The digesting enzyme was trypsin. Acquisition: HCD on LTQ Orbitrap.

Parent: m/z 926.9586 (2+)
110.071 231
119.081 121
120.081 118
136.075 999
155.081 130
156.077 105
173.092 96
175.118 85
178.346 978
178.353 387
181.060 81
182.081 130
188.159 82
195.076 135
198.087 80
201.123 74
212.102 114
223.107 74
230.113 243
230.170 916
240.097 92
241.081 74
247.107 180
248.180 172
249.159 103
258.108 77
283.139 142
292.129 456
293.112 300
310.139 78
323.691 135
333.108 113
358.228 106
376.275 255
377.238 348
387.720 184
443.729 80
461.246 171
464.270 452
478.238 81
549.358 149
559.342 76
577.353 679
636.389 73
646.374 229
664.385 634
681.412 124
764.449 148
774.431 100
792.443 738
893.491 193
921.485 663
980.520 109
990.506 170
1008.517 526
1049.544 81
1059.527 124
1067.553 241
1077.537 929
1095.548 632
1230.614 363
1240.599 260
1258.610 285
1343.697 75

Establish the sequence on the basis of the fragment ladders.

With a charge of 2+, the precursor at m/z 926.9586 amounts to 1851.903 Da as a neutral molecule.

We read the b series from the N-terminus, starting from a proton (1.007):
b1 377.238: +376.231 = F with the terminal +229.16
b2 464.270: +87.032 = S
b3 577.353: +113.083 = L/I
b4 664.385: +87.032 = S
b5 792.443: +128.058 = Q
b6 921.485: +129.042 = E
b7 1008.517: +87.032 = S
b8 1095.548: +87.031 = S
b9 1258.610: +163.062 = Y
The whole peptide (MH+ - H2O) lies 576.29 above the last b ion, matching unidentified residues

These singly charged ions give only part of the sequence: [+229.1629]-FSLSQESSY<576.29>. Each L may be isoleucine.

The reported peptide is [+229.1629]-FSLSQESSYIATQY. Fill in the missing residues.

IATQY weighs 576.291, for the gap of 576.29.
The peptide's calculated mass is 1851.909 Da.

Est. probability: 99%
Fragment annotation: 120.081 [F immonium], 136.075 [Y immonium], 155.081 [internal-AT-H2O], 173.092 [internal-AT], 182.081 [y1], 201.123 [internal-SL], 212.102 [internal-TQ-H2O], 230.113 [internal-TQ], 230.170 [whole tag], 240.097 [internal-QE-H2O], 258.108 [internal-QE], 292.129 [y2-H2O], 293.112 [y2-NH3], 310.139 [y2], 377.238 [b1], 464.270 [b2], 549.358 [a3], 559.342 [b3-H2O], 577.353 [b3], 636.389 [a4], 646.374 [b4-H2O], 664.385 [b4], 764.449 [a5], 774.431 [b5-H2O], 792.443 [b5], 893.491 [a6], 921.485 [b6], 980.520 [a7], 990.506 [b7-H2O], 1008.517 [b7], 1067.553 [a8], 1077.537 [b8-H2O], 1095.548 [b8], 1230.614 [a9], 1240.599 [b9-H2O], 1258.610 [b9]